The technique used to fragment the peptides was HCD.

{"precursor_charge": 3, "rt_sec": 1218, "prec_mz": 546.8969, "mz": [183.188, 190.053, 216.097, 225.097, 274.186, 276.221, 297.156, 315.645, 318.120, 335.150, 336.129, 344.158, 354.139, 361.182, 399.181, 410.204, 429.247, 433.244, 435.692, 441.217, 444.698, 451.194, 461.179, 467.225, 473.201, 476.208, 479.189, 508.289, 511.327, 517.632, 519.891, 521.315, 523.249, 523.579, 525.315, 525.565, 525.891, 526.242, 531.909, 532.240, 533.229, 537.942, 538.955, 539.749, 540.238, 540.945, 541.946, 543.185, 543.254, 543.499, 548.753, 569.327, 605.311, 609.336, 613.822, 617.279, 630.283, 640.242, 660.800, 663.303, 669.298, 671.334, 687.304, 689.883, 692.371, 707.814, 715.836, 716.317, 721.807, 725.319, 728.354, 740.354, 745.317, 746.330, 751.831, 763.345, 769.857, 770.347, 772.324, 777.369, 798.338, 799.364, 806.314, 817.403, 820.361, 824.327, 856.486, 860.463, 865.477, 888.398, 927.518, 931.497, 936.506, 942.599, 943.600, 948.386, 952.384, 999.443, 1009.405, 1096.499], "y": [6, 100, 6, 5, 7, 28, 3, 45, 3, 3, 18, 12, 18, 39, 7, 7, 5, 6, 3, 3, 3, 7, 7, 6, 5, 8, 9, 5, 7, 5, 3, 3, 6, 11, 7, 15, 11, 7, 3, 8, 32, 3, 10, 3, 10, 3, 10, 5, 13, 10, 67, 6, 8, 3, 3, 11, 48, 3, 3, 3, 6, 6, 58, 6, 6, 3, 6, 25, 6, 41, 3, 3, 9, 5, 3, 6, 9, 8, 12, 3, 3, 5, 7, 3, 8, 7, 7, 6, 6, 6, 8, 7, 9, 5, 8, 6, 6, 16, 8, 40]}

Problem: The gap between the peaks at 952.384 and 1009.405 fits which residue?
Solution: The spacing of 57.021 matches glycine (G), whose residue mass is 57.021.

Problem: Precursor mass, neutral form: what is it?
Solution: The expression (m/z − 1.00728) × 3 evaluates to 1637.669 Da.

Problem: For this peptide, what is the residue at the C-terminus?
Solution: Arginine, R.

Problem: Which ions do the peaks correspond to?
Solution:
y3 +GER: 361.182
y4 +D: 476.208
y5 +G: 533.229
y6 +P: 630.283
y6 2+: 315.645
y7 +G: 687.304
y7 2+: 344.158
y10 +PSQ: 999.443
y11 +P: 1096.499
y11 2+: 548.753
y12 2+ +H: 617.279
y13 2+ +S: 660.800
y14 2+ +E: 725.319
b1 +[Acetyl]-M[Oxidation]: 190.053
b4 +ESH: 543.185
b5 +P: 640.242
b7 +PS: 824.327
b8 +Q: 952.384
b9 +G: 1009.405
y7-H2O: 669.298
y7-H2O 2+: 335.150
y8-NH3: 798.338
y8-H2O 2+: 399.181
y11-H2O 2+: 539.749
y11-NH3 2+: 540.238
y14-H2O 2+: 716.317
b4-CH4SO: 479.189
b7-H2O: 806.314
prec-CH4SO 3+: 525.565
internal-SQ: 216.097
internal-SH: 225.097
internal-ESH-H2O: 336.129
internal-ESH: 354.139
internal-PPSQ: 410.204
internal-ESHP: 451.194
internal-PPSQG: 467.225

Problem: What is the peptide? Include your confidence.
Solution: [Acetyl]-M[Oxidation]ESHPPSQGPGDGER [99%]

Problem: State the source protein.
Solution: Pre-mRNA-processing factor 40 homolog A (PRPF40A, O75400), residues 17 to 31.

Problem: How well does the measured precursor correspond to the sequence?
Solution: With a calculated m/z of 546.8986, the error comes to -3.1 ppm.

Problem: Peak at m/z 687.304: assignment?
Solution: Peak at m/z 687.304, assigned y7: the last 7 residues (GPGDGER), charge 1+.

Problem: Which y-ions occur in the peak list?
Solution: y3, y4, y5, y6, y7, y10, y11, y12, y13 and y14.